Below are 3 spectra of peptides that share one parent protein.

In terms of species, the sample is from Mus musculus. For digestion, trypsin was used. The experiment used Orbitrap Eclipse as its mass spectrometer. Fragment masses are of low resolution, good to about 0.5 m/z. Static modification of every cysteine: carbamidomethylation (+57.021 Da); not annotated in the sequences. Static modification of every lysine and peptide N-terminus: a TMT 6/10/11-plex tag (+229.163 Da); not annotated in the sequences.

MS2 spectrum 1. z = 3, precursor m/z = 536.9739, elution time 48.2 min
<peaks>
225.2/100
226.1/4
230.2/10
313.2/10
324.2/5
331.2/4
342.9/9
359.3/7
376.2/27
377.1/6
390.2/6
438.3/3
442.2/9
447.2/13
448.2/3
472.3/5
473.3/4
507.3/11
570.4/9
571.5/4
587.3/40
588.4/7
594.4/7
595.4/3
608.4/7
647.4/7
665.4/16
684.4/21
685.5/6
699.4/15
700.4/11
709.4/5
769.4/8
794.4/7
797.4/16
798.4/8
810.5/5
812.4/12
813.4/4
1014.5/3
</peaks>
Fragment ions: y1 = 376.2, y2 = 507.3, y3 = 608.4, y4 = 665.4, y5 = 812.4, b2 = 472.3, b3 = 587.3, b4 = 684.4, b4²⁺ = 342.9, b5 = 797.4, y4-H2O = 647.4, y5-H2O = 794.4, b5-H2O²⁺ = 390.2, a1 = 331.2, a5 = 769.4, y1 isotope = 377.1, b3 isotope = 588.4, b4 isotope = 685.5, b5 isotope = 798.4, y5 isotope = 813.4
Best match: EIDPIFGTMK
P(correct): 99%
Not ruled out: none found

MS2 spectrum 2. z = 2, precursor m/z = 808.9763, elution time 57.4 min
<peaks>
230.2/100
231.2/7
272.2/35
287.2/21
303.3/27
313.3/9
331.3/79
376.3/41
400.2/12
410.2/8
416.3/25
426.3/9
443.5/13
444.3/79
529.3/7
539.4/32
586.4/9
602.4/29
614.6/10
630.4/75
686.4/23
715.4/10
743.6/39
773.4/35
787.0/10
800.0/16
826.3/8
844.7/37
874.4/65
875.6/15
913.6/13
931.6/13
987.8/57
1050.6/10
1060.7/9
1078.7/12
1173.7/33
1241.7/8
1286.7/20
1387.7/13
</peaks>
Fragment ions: y1 = 376.3, y2 = 539.4, y3 = 686.4, y4 = 773.4, y5 = 874.4, y6 = 987.8, y7 = 1173.7, y8 = 1286.7, b1 = 331.3, b2 = 444.3, b3 = 630.4, b4 = 743.6, b5 = 844.7, b6 = 931.6, b7 = 1078.7, b8 = 1241.7, b2-H2O = 426.3, b6-H2O = 913.6, b7-H2O = 1060.7, a1 = 303.3, a2 = 416.3, a3 = 602.4, a7 = 1050.6, precursor-H2O²⁺ = 800.0, y5 isotope = 875.6
Best match: TLWITSFYK
P(correct): 99%
Not ruled out: none found

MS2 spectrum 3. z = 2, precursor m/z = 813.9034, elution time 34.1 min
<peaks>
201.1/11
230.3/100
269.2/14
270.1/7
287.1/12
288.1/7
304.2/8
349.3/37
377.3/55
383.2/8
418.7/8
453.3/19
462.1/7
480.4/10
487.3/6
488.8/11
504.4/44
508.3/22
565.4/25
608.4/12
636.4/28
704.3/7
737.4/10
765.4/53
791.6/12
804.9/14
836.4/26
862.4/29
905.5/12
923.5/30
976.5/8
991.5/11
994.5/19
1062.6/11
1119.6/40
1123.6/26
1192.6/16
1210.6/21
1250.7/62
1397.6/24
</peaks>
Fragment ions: y2 = 304.2, y4 = 504.4, y6 = 704.3, y7 = 791.6, y8 = 862.4, y9 = 991.5, y10 = 1062.6, y11 = 1119.6, y12 = 1250.7, b1 = 377.3, b2 = 508.3, b3 = 565.4, b4 = 636.4, b5 = 765.4, b6 = 836.4, b7 = 923.5, b8 = 994.5, b9 = 1123.6, b10 = 1210.6, y2-NH3 = 287.1, b7-H2O = 905.5, b8-H2O = 976.5, b10-H2O = 1192.6, a1 = 349.3, a2 = 480.4, a4 = 608.4, a5 = 737.4, precursor-H2O²⁺ = 804.9
Best match: FMGAEASAESIER
P(correct): 99%
Not ruled out: none found

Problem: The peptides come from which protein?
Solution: Amino acid transporter heavy chain SLC3A1 (Slc3a1, Q91WV7).

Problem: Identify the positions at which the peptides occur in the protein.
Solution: TLWITSFYK (158-166), EIDPIFGTMK (181-190), FMGAEASAESIER (379-391).

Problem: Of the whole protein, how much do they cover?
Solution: Sequence coverage is 5% (32 of 685 residues).